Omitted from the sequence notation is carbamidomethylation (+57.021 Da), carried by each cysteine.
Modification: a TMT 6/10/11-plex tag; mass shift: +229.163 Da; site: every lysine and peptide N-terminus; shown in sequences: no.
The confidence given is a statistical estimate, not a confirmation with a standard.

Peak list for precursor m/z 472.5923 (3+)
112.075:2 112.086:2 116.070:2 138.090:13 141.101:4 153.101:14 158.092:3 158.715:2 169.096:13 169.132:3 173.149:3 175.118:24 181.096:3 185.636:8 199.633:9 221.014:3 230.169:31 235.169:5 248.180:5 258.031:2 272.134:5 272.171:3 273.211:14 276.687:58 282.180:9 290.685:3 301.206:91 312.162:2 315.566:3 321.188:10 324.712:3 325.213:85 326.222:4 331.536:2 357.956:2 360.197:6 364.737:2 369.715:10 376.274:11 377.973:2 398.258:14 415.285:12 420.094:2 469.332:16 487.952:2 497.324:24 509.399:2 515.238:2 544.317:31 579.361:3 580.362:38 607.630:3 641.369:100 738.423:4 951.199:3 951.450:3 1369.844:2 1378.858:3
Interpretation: APVT(ph)PPALANR (0.99)
Mods: phosphorylation on T4
Elemental formula: C57[13C]4H104N16[15N]O19P
Theoretical neutral mass: 1414.7537 Da
Matched intensity: 60%
Bond coverage: 8 of 10
Protein match: Uncharacterized protein (CHLRE_07g356050v5, A0A2K3DLM3)
Organism: Chlamydomonas reinhardtii
Assignments:
641.369 y6
301.206 b1
580.362 b4-H3PO4
544.317 y5
230.169 whole tag
497.324 b3
175.118 y1
469.332 a3
273.211 a1
398.258 b2
169.096 int. PA
369.715 y7^2
321.188 y6^2
282.180 int. PAL
360.197 y3
272.134 y2-NH3
738.423 y7
141.101 int. PA-CO
158.092 y1-NH3
112.086 imm(R-NH3)

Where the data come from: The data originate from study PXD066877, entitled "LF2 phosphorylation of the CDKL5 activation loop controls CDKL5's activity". Sample origin: Chlamydomonas reinhardtii. The study asks how the kinase CDKL5 (LF5) is activated by LF2 and how its loss changes cilia in Chlamydomonas. Purified flagella from wild type and lf5 mutant cells, along with CDKL5 mutant and rescued strains, were compared by TMT-labelled proteomics and phosphoproteomics. Each run holds a TMT mix of several strains. Conditions of this sample: method: TMT 6-plex, Q Exactive Plus. Digested with trypsin. For these spectra the fragmentation method was HCD.